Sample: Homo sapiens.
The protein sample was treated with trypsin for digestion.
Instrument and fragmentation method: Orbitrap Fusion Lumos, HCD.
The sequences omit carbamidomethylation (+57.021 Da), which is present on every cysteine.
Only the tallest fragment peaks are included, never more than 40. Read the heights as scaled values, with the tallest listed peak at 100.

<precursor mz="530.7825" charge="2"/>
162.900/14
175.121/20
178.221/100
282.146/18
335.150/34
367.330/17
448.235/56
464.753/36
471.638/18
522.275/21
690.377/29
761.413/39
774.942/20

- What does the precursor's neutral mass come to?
  In daltons, 1059.550, from (m/z − 1.00728) × 2.

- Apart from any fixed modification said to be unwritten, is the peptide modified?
  Yes. What should be reported: a diglycine remnant of ubiquitin on K5.

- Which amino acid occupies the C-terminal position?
  It is arginine (R).

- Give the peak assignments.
  * 175.121 = y1 +R
* 335.150 = y2 +C
* 448.235 = y3 +I
* 690.377 = y4 +K[GG]
* 761.413 = y5 +A
* 282.146 = b3-H2O
* 522.275 = precursor-NH3++

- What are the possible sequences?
  #1 EGLAK[GG]ICR [almost certain, 99%]

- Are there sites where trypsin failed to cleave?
  Missed sites: 0.